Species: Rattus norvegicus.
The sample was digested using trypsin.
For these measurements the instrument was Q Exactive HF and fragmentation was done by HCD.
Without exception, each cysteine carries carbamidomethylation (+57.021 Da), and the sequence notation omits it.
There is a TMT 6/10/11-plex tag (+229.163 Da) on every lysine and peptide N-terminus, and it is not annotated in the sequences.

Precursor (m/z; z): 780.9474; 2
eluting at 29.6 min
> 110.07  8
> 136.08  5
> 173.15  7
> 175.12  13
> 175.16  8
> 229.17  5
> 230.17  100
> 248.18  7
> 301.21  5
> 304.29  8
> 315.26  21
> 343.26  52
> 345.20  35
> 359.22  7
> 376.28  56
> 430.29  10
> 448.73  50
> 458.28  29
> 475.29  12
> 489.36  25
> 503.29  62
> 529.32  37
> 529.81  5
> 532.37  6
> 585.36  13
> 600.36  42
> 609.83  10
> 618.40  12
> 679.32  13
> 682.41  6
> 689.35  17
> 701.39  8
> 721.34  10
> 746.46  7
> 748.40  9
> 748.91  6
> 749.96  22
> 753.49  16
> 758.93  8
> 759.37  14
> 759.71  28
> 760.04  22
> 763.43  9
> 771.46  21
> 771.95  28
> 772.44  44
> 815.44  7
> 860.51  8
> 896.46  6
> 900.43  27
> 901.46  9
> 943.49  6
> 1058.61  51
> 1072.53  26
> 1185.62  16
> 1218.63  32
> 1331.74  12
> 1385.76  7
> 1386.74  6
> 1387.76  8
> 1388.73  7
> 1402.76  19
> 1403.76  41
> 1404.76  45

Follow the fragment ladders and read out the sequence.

In neutral form, the 2+ precursor at m/z 780.9474 has a mass of 1559.880 Da.

y series, reading in from the C-terminus, initial value water plus a proton (19.018):
y1 376.28: +357.26 = K(+229.16)
y2 489.36: +113.08 = L/I
y3 618.40: +129.04 = E
y4 746.46: +128.06 = Q
y5 860.51: +114.05 = N
y7 1058.61: +198.10 = tentatively P + T, order unknown
y8 1218.63: +160.02 = C(+57.02)
Remaining mass between the last y ion and MH+: 342.26 = L/I with the terminal +229.16

b-ion series, N-terminus onward, starting at 1.007 (a proton):
b1 343.26: +342.25 = L/I with the terminal +229.16
b2 503.29: +160.03 = C(+57.02)
b4 701.39: +198.10 = tentatively P + T, order unknown
b5 815.44: +114.05 = N
b6 943.49: +128.05 = Q
b7 1072.53: +129.04 = E
b8 1185.62: +113.09 = L/I
Going from the last b ion to the whole peptide (MH+ minus water): 357.26 = K(+229.16)

So far the sequence reads LC[198.10]NQELK, with masses in place of the unread parts. Each L may be isoleucine.

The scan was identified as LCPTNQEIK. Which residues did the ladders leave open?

Gap 198.10 -> PT (198.100)
Whole peptide: calculated 1559.875 Da, measured 1559.880.

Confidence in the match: almost certain, 99%
Fragment assignments: 230.17 intact tag, 315.26 a1, 343.26 b1, 376.28 y1, 475.29 a2, 489.36 y2, 503.29 b2, 529.81 y7^2, 609.83 y8^2, 618.40 y3, 701.39 b4, 746.46 y4, 771.95 precursor-H2O^2, 772.44 precursor-NH3^2, 815.44 b5, 860.51 y5, 943.49 b6, 1058.61 y7, 1072.53 b7, 1185.62 b8, 1218.63 y8